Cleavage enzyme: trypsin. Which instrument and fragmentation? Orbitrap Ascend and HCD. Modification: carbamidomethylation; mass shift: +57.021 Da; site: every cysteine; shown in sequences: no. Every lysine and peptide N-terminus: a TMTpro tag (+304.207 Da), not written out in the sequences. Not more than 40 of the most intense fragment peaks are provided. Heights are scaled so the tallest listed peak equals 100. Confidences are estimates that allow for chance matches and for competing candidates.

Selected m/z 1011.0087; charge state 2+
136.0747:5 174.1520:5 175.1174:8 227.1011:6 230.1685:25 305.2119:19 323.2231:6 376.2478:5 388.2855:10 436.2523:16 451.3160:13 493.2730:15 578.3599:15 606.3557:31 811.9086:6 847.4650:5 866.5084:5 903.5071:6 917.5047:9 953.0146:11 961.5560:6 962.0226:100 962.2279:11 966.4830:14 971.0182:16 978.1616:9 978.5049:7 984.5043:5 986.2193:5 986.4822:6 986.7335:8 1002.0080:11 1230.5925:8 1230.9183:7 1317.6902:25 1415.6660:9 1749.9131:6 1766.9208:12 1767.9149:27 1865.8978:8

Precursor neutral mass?
It comes to 2020.003 Da, via (m/z − 1.00728) × 2.

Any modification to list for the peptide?
Yes: phosphorylation on S8.

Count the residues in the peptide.
13 residues in total.

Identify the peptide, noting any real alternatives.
{"MGLPGSDS[+79.9663]QKELA": 0.98}

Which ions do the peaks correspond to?
ion	m/z
y10	1415.6660
b1	436.2523
b2	493.2730
b3	606.3557
b6	847.4650
b12++	966.4830
y6-H3PO4	961.5560
y10-H3PO4	1317.6902
b12-H3PO4++	917.5047
a3	578.3599
precursor-H3PO4++	962.0226
precursor-H2O++	1002.0080
intact tag	305.2119

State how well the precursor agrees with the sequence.
Computed m/z 1011.0171, giving -8.4 ppm error.

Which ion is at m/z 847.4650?
m/z 847.4650 represents b6, namely the first 6 residues (MGLPGS), charge 1+.

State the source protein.
NHS-like protein 3 (NHSL3, Q9P206, Homo sapiens), residues 1023 to 1035.